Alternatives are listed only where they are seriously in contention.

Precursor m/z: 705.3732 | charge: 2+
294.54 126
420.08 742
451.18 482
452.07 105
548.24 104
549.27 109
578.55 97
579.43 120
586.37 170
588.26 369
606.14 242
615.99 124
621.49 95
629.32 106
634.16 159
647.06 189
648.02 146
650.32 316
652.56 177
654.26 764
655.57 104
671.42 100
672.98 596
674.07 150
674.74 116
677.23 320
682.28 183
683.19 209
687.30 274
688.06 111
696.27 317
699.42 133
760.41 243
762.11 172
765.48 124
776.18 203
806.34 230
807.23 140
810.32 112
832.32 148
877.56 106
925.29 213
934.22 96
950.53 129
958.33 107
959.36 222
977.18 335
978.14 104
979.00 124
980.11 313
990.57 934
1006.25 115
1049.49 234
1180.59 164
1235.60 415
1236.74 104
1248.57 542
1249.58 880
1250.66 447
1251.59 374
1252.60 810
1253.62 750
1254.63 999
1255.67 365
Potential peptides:
* (+304.21)-DLTMGQVGER (very strong)
Formula: C51[13C]7H100N17[15N]O20S; Monoisotopic mass: 1408.7287 Da; Cleavages seen: 7 of 9; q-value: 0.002; Species: Saccharomyces cerevisiae
Peak annotations:
294.54 126 unknown
420.08 742 b1
451.18 482 unknown
452.07 105 unknown
548.24 104 unknown
549.27 109 unknown
578.55 97 unknown
579.43 120 unknown
586.37 170 unknown
588.26 369 y5
606.14 242 unknown
615.99 124 unknown
621.49 95 unknown
629.32 106 unknown
634.16 159 unknown
647.06 189 unknown
648.02 146 unknown
650.32 316 unknown
652.56 177 unknown
654.26 764 unknown
655.57 104 unknown
671.42 100 unknown
672.98 596 unknown
674.07 150 unknown
674.74 116 unknown
677.23 320 unknown
682.28 183 unknown
683.19 209 unknown
687.30 274 unknown
688.06 111 unknown
696.27 317 p-H2O^2
699.42 133 unknown
760.41 243 unknown
762.11 172 unknown
765.48 124 b4
776.18 203 y7
806.34 230 unknown
807.23 140 unknown
810.32 112 unknown
832.32 148 unknown
877.56 106 unknown
925.29 213 unknown
934.22 96 unknown
950.53 129 b6
958.33 107 unknown
959.36 222 unknown
977.18 335 unknown
978.14 104 unknown
979.00 124 unknown
980.11 313 unknown
990.57 934 y9
1006.25 115 unknown
1049.49 234 b7
1180.59 164 unknown
1235.60 415 b9
1236.74 104 b9 iso1
1248.57 542 unknown
1249.58 880 unknown
1250.66 447 unknown
1251.59 374 unknown
1252.60 810 unknown
1253.62 750 unknown
1254.63 999 unknown
1255.67 365 unknown

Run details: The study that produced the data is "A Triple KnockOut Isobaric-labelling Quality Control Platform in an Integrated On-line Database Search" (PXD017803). Sample organism: Saccharomyces cerevisiae. enzyme=trypsin. Fragmentation was done with CID. The fragment scans are low resolution (about ±0.5 m/z).